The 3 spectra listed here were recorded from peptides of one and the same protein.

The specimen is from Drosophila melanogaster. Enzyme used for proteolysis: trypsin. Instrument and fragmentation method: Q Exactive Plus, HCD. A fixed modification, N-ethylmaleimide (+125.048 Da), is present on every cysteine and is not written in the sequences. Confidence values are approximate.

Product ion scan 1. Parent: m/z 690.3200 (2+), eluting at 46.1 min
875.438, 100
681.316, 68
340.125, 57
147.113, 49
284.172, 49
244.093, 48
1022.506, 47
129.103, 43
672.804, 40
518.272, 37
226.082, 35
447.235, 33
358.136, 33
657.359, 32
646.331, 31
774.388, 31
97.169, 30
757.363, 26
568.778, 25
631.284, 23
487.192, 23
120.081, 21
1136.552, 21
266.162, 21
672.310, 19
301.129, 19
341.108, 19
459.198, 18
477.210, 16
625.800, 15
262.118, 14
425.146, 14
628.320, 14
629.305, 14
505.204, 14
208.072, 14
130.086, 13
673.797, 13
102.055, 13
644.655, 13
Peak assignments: 147.113 y_1, 284.172 y_2, 447.235 y_3, 518.272 y_4, 646.331 y_5, 774.388 y_6, 875.438 y_7, 1022.506 y_8, 1136.552 y_9, 568.778 y_9++, 625.800 y_10++, 244.093 b_2, 358.136 b_3, 505.204 b_4, 129.103 y_1-H2O, 130.086 y_1-NH3, 266.162 y_2-H2O, 629.305 y_5-NH3, 757.363 y_6-NH3, 226.082 b_2-H2O, 340.125 b_3-H2O, 341.108 b_3-NH3, 487.192 b_4-H2O, 102.055 a_1, 477.210 a_4, 681.316 parent-H2O++, 262.118 int. NF, 301.129 int. YH, 120.081 imm. F
Sequence: ENNFTQQAYHK
Confidence: 99%

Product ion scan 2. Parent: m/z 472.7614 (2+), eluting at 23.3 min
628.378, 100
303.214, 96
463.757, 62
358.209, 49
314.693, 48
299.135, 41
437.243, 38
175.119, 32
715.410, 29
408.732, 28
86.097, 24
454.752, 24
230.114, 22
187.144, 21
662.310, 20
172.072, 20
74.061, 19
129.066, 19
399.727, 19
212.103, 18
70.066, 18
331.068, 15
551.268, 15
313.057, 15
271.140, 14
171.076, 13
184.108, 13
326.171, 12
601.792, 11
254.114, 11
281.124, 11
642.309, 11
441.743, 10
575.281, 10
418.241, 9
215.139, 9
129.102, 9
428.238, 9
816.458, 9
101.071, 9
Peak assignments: 175.119 y_1, 303.214 y_2, 418.241 y_3, 628.378 y_5, 314.693 y_5++, 715.410 y_6, 358.209 y_6++, 816.458 y_7, 408.732 y_7++, 437.243 y_8++, 129.066 b_2, 230.114 b_3, 642.309 b_7, 399.727 y_7-H2O++, 428.238 y_8-H2O++, 212.103 b_3-H2O, 299.135 b_4-H2O, 101.071 a_2, 463.757 parent-H2O++, 326.171 int. PLD, 70.066 imm. P, 74.061 imm. T, 86.097 imm. L/I
Sequence: AGTSPLDKR
Confidence: 99%

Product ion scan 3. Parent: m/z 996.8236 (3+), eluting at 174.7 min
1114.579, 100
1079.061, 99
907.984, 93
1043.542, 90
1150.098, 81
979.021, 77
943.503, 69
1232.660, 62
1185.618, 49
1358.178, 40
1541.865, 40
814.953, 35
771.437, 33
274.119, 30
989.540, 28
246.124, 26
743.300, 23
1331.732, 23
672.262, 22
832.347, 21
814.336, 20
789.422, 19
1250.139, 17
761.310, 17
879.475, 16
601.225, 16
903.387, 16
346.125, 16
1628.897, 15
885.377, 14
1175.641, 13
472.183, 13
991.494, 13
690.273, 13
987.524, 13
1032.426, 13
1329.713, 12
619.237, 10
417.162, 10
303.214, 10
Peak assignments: 303.214 y_2, 789.422 y_7, 989.540 y_9, 1175.641 y_11, 1232.660 y_12, 1331.732 y_13, 1541.865 y_15, 771.437 y_15++, 1628.897 y_16, 814.953 y_16++, 879.475 y_17++, 907.984 y_18++, 943.503 y_19++, 979.021 y_20++, 1043.542 y_21++, 1079.061 y_22++, 1114.579 y_23++, 1150.098 y_24++, 1185.618 y_25++, 1250.139 y_26++, 1358.178 y_28++, 274.119 b_2, 619.237 b_5, 690.273 b_6, 761.310 b_7, 832.347 b_8, 903.387 b_9, 1032.426 b_10, 472.183 b_4-H2O, 601.225 b_5-H2O, 672.262 b_6-H2O, 743.300 b_7-H2O, 814.336 b_8-H2O, 885.377 b_9-H2O, 246.124 a_2, 346.125 int. SEE, 417.162 int. SEEA
Sequence: SWSEEAAAAEAAGESPIVGSVSLAQTGEKR
Confidence: 99%

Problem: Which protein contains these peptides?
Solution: La-related protein 1 (larp, Q9VAW5).